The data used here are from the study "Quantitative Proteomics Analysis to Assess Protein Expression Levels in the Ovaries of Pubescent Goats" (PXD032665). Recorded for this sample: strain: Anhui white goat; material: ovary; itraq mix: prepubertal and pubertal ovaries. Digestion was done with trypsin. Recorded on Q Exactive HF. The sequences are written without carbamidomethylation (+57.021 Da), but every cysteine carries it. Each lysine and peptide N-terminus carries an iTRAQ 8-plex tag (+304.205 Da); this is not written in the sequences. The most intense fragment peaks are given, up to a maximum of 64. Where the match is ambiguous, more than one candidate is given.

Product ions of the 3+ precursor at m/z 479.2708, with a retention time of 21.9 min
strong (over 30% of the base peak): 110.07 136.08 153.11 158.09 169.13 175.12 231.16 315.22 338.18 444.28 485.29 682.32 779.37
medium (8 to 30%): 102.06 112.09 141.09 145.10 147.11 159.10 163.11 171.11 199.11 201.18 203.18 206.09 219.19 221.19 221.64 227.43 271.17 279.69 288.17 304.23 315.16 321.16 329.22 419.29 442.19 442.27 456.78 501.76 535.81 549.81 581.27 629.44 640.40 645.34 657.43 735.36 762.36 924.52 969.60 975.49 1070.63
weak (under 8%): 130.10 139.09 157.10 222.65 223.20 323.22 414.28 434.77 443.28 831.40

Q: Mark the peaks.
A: y1 at 175.12 | y2 at 338.18 | y5 at 581.27 | y6 at 682.32 | y7 at 779.37 | y9 at 975.49 | b1++ at 231.16 | b2++ at 279.69 | b3 at 657.43 | b3++ at 329.22 | b6++ at 456.78 | b7++ at 485.29 | b8++ at 549.81 | y1-NH3 at 158.09 | y2-NH3 at 321.16 | b2-NH3++ at 271.17 | b3-NH3 at 640.40 | a3 at 629.44 | int(PT-CO) at 171.11 | int(PT) at 199.11 | int(PTGGE) at 442.19 | imm E at 102.06 | imm R-NH3 at 112.09 | imm Y at 136.08

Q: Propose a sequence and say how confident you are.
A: RPVPTGGEYR (near certain)

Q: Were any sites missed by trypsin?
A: Zero.

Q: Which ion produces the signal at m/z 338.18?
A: That's y2 at m/z 338.18, in other words the last 2 residues (YR), charge 1+.

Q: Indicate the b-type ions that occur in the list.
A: b1, b2, b3, b6, b7 and b8.